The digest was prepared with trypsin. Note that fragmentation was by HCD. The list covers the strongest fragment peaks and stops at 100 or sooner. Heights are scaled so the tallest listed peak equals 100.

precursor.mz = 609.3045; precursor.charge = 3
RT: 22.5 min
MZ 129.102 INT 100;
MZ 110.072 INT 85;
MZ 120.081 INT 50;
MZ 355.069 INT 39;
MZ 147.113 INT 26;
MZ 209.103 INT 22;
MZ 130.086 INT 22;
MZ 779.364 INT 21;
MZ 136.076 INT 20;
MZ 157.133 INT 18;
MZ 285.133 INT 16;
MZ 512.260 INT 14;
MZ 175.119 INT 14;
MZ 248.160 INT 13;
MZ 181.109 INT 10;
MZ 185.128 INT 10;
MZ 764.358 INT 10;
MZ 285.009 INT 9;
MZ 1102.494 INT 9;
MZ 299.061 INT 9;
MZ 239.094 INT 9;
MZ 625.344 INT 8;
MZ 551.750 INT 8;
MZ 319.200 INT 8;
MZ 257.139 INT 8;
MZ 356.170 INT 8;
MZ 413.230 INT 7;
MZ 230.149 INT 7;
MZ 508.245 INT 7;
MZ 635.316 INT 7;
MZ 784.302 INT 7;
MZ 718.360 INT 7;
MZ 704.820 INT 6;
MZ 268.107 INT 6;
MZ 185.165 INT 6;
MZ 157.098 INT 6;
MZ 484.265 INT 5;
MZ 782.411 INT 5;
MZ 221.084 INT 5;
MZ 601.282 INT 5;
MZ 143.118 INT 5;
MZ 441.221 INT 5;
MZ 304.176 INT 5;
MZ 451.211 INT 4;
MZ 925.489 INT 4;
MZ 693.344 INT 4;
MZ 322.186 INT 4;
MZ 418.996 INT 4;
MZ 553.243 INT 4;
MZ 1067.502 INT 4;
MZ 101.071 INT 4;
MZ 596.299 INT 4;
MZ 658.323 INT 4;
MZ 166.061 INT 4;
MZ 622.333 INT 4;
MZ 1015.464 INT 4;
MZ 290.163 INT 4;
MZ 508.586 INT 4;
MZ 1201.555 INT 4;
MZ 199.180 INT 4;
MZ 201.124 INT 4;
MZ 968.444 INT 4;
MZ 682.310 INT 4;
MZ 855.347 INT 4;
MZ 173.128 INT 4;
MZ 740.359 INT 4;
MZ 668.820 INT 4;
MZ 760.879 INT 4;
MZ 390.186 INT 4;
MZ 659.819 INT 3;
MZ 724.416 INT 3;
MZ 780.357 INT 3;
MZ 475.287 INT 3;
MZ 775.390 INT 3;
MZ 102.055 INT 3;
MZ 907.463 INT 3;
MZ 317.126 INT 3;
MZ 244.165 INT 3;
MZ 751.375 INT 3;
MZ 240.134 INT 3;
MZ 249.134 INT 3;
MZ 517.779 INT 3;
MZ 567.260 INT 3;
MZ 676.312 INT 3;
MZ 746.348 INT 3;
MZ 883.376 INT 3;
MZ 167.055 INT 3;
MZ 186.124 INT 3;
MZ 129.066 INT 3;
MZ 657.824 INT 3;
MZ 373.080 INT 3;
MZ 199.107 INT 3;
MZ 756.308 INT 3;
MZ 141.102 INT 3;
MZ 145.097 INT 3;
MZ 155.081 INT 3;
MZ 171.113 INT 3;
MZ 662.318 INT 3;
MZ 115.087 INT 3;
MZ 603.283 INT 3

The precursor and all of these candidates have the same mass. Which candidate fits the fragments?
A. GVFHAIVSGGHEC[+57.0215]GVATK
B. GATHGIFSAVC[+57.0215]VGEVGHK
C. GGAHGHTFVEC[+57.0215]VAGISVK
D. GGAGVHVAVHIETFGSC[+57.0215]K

Answer: A
The number of matched b and y ions is 23 for A, 2 for B, 1 for C and 1 for D.

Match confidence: confident, 99%
Fragment matches:
a2 129.102
imm(H) 110.072
imm(F) 120.081
y1 147.113
int(HA) 209.103
y1-NH3 130.086
int(AI-CO) 157.133
int(FH) 285.133
b5 512.260
y2 248.160
int(HA-CO) 181.109
int(AI) 185.128
y7 764.358
y11 1102.494
b6 625.344
y11²⁺ 551.750
y3 319.200
int(FH-CO) 257.139
int(FHA) 356.170
a4 413.230
y2-H2O 230.149
y6 635.316
b14²⁺ 704.820
b2 157.098
a5 484.265
y12²⁺ 601.282
int(VA-CO) 143.118
b4 441.221
b6-H2O²⁺ 304.176
y8²⁺ 451.211
b10 925.489
y14²⁺ 693.344
int(HAI) 322.186
b12²⁺ 596.299
y13²⁺ 13C 658.323
y10 1015.464
y12 1201.555
y4-NH3²⁺ 201.124
b7 724.416
y5 475.287
imm(E) 102.055
int(C[+57.0215]GV) 317.126
b13²⁺ 676.312
y7-H2O 746.348
y13²⁺ 657.824
int(VA) 171.113